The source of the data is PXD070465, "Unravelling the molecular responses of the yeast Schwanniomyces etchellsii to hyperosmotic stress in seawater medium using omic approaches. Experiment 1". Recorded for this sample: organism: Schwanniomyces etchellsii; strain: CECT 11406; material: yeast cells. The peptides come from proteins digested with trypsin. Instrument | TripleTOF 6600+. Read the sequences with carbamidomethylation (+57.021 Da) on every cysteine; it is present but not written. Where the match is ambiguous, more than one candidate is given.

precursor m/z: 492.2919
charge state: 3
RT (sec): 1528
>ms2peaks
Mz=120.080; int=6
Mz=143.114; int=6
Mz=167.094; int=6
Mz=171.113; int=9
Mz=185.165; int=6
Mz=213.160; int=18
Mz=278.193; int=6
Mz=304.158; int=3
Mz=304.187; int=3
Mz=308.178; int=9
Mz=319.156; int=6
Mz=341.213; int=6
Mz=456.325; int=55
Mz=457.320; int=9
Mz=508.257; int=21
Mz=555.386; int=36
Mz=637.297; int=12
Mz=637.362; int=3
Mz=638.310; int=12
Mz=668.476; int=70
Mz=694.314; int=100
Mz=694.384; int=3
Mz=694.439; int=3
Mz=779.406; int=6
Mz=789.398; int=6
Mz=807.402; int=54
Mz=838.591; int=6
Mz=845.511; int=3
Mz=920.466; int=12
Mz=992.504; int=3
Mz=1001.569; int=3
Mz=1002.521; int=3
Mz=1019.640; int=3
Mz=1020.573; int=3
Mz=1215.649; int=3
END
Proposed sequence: GGKTGTAISFVVPLK
Est. probability: 0.60
Observed mass: 1473.854 Da
Peak annotations: immonium F at 120.080; y5++ at 278.193; y4+ at 456.325; y5+ at 555.386; b10+ at 920.466; b11-NH3+ at 1002.521; b13+ at 1215.649